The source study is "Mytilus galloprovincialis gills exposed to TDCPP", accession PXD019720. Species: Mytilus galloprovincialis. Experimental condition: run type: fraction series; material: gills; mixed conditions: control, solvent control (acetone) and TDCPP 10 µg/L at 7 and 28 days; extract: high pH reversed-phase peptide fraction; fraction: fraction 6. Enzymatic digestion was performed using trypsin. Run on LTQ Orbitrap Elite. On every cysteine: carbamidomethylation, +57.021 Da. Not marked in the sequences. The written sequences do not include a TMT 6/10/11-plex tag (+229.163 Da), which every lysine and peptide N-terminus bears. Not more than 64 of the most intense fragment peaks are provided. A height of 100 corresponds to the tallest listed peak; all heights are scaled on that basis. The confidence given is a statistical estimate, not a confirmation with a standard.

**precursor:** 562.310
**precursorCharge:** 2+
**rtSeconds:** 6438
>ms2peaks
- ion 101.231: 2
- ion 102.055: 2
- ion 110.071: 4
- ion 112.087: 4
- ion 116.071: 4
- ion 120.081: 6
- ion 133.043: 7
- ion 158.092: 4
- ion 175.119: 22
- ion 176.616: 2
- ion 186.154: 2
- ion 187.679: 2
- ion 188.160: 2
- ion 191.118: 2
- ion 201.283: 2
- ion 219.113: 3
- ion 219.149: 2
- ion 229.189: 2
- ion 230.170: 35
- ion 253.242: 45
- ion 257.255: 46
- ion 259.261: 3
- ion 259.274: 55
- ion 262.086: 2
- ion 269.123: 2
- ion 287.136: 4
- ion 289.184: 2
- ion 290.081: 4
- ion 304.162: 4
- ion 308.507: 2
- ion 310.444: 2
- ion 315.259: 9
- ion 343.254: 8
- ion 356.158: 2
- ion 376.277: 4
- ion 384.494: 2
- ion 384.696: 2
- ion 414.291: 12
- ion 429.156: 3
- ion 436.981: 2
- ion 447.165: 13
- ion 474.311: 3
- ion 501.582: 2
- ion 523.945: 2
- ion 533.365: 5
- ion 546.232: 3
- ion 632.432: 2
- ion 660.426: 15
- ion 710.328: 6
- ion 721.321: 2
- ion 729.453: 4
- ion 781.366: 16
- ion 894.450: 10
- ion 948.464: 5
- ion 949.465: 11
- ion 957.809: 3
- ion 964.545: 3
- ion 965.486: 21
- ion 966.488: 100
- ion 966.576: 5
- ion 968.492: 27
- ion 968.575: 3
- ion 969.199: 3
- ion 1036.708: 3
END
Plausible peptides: {"LAFVCER": "95%"}
Modified residues: only the fixed ones | Molecular formula: C47[13C]4H83N12[15N]O13S | Share of listed intensity explained: 30% | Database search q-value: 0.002 | Protein: Uncharacterized protein (MGAL_10B087800, A0A8B6HRU8) | Species: Mytilus galloprovincialis | Precursor neutral mass: 1122.605 Da
Matched peaks: 175.12 y1, 304.16 y2, 710.33 y5, 781.37 y6, 343.25 b1, 414.29 b2, 660.43 b4, 158.09 y1-NH3, 287.14 y2-NH3, 447.17 y3-NH3, 546.23 y4-NH3, 315.26 a1, 533.37 a3, 632.43 a4, 102.06 immonium E, 112.09 immonium R-NH3, 120.08 immonium F, 133.04 immonium C(cam), 230.17 tag ion